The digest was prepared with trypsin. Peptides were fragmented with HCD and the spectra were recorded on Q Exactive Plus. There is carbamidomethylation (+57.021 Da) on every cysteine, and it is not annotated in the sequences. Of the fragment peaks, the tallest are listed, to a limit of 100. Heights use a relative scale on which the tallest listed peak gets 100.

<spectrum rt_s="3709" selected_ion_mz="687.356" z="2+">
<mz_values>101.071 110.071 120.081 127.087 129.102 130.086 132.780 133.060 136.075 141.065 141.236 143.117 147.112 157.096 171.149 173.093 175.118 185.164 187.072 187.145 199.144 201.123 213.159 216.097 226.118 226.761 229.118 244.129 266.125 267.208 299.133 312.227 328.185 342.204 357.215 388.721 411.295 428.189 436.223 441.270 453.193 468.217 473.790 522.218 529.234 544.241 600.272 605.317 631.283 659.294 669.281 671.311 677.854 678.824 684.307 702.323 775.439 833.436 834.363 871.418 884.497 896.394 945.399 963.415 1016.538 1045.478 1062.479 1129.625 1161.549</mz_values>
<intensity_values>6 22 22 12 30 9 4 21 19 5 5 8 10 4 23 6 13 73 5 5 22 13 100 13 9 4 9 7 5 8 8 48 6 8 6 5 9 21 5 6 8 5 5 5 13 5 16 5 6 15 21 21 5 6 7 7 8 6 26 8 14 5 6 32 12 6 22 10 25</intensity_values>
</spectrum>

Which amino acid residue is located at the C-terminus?
The residue is asparagine (N).

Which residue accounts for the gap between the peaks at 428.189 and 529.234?
Gap of 101.045 observed, consistent with residue mass 101.048 for threonine (T).

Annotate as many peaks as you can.
- y1 +N, 133.060
- y4 +HSA, 428.189
- y5 +T, 529.234
- y6 +A, 600.272
- y7 +A, 671.311
- y9 +EY, 963.415
- y10 +V, 1062.479
- y11 +V, 1161.549
- b2 +LV, 213.159
- b3 +V, 312.227
- b4 +V, 411.295
- y2-NH3, 187.072
- y9-H2O, 945.399
- a2, 185.164
- internal VV-CO, 171.149
- internal AT, 173.093
- internal VV, 199.144
- internal VE-CO, 201.123
- internal AAT-H2O, 226.118
- internal VE, 229.118
- internal AAT, 244.129
- internal VVE, 328.185
- imm(H), 110.071
- imm(Y), 136.075

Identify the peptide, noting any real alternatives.
LVVVEYAATHSAN
Confidence: 99%
Alternatives: none

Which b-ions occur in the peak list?
b2, b3 and b4.

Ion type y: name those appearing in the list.
y1, y4, y5, y6, y7, y9, y10 and y11.

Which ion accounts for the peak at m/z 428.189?
Peak m/z 428.189 -> y4: the last 4 residues (HSAN), charge 1+.